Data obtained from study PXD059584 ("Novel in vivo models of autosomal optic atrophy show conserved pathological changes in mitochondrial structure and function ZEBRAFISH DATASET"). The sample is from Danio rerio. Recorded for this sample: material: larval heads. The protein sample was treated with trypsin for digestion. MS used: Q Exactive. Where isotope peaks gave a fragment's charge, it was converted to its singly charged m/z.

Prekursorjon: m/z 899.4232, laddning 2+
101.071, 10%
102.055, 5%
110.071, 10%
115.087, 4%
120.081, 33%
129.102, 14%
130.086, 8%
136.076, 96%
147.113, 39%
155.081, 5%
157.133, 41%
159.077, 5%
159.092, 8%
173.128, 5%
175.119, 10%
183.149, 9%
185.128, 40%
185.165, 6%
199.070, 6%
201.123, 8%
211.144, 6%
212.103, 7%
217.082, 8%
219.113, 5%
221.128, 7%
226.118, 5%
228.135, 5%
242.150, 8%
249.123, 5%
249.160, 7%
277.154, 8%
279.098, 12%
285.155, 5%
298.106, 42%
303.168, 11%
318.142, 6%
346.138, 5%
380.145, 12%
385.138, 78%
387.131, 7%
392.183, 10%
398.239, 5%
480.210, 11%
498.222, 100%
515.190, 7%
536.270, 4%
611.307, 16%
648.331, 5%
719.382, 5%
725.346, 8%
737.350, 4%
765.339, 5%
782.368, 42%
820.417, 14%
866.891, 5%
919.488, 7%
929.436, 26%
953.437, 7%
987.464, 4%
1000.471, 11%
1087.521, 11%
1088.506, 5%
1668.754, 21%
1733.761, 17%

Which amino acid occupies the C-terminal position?
Lysine (K).

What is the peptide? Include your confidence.
ALYDTFSAFGNILSC(triox)K
Reliability: high, 90%

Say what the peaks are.
120.081 (imm F) | 129.102 (y1-H2O) | 130.086 (y1-NH3) | 136.076 (imm Y) | 147.113 (y1) | 157.133 (a2) | 159.077 (int(SA)) | 173.128 (int(LS-CO)) | 185.128 (b2) | 199.070 (int(DT-H2O)) | 201.123 (int(LS)) | 217.082 (int(DT)) | 219.113 (int(AF)) | 221.128 (int(TF-CO)) | 228.135 (int(NI)) | 249.123 (int(TF)) | 249.160 (int(LY-CO)) | 277.154 (int(LY)) | 279.098 (int(YD)) | 285.155 (int(GNI)) | 298.106 (y2) | 380.145 (int(YDT)) | 385.138 (y3) | 392.183 (int(LYD)) | 398.239 (int(GNIL)) | 480.210 (y4-H2O) | 498.222 (y4) | 611.307 (y5) | 725.346 (y6) | 765.339 (y7-NH3) | 782.368 (y7) | 929.436 (y8) | 1000.471 (y9)